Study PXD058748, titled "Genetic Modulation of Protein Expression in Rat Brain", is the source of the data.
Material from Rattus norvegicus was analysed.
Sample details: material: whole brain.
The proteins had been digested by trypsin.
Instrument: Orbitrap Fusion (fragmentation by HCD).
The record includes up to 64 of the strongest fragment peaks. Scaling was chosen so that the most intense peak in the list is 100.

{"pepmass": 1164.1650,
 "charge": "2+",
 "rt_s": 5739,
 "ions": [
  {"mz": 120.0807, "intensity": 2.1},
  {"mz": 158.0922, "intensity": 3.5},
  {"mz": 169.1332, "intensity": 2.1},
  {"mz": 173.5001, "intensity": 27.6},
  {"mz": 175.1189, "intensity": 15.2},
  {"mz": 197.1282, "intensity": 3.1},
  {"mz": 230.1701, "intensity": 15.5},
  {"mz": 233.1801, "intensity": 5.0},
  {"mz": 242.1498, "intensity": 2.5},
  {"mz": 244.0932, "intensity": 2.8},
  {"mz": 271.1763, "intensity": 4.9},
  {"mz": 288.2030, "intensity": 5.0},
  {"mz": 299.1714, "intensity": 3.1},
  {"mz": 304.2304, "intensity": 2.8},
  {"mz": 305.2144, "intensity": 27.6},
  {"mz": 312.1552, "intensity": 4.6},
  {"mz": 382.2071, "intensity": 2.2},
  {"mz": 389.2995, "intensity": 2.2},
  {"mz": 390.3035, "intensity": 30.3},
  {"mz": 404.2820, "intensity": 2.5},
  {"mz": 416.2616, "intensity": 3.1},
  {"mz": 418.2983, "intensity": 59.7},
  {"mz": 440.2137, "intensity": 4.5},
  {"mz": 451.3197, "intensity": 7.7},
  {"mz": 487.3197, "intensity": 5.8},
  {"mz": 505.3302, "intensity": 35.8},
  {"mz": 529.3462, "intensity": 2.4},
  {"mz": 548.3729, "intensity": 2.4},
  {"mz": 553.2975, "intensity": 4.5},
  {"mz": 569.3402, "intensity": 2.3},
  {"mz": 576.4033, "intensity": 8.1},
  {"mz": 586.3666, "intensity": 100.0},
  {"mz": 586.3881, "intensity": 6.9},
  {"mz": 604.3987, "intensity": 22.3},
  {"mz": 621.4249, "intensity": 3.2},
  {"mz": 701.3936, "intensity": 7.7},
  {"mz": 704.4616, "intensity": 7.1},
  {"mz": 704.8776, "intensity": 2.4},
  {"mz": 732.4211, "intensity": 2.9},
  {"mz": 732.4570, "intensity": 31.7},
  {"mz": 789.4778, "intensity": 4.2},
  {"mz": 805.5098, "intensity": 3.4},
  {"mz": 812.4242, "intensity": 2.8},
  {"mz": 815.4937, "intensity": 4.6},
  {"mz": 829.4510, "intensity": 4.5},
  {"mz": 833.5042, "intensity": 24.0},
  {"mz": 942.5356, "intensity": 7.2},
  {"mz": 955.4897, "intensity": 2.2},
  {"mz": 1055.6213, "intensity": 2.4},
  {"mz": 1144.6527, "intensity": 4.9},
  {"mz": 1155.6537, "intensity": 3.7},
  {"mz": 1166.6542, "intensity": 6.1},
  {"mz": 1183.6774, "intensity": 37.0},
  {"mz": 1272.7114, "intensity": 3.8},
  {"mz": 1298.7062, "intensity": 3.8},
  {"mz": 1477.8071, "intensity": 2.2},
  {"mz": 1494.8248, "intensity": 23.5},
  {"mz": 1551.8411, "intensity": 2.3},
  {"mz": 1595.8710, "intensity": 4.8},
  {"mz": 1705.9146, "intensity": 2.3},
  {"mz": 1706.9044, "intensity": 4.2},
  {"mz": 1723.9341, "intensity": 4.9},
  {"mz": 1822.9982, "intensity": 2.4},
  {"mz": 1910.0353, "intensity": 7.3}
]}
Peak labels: 586.3666 -> y5+, 418.2983 -> b1+, 1183.6774 -> y10+, 505.3302 -> b2+, 732.4570 -> b4+, 390.3035 -> a1+, 305.2144 -> tag ion, 833.5042 -> b5+, 1494.8248 -> y13+, 604.3987 -> b3+, 175.1189 -> y1+, 576.4033 -> a3+, 701.3936 -> y6+, 1910.0353 -> y17+, 942.5356 -> y8+, 704.4616 -> a4+, 586.3881 -> b3-H2O+, 1166.6542 -> y10-NH3+, 487.3197 -> b2-H2O+, 288.2030 -> y2+, 1144.6527 -> b8+, 271.1763 -> y2-NH3+, 1723.9341 -> y15+, 1595.8710 -> y14+, 312.1552 -> int. PVD, 815.4937 -> b5-H2O+, 440.2137 -> int. PVDQ, 553.2975 -> int. PVDQL, 829.4510 -> y7+, 1706.9044 -> y15-NH3+, 1298.7062 -> y11+, 1272.7114 -> b9+, 1155.6537 -> prec-NH3++, 158.0922 -> y1-NH3+, 805.5098 -> a5+, 416.2616 -> y3+, 299.1714 -> int. GLQ, 197.1282 -> int. PV, 244.0932 -> int. DQ, 812.4242 -> y7-NH3+, 242.1498 -> int. QL, 529.3462 -> y4+, 1055.6213 -> y9+, 1822.9982 -> y16+, 1705.9146 -> y15-H2O+, 569.3402 -> y5-NH3+, 1477.8071 -> y13-NH3+, 169.1332 -> int. PV-CO
Peptide call: [+304.2071]-ISVQTPVDQLLQDGLQLR 0.99
PTMs: a TMTpro tag on the N-terminus
Formula: C96[13C]7H176N26[15N]2O32
Error: -1.1 ppm
Bonds covered: 16 of 17
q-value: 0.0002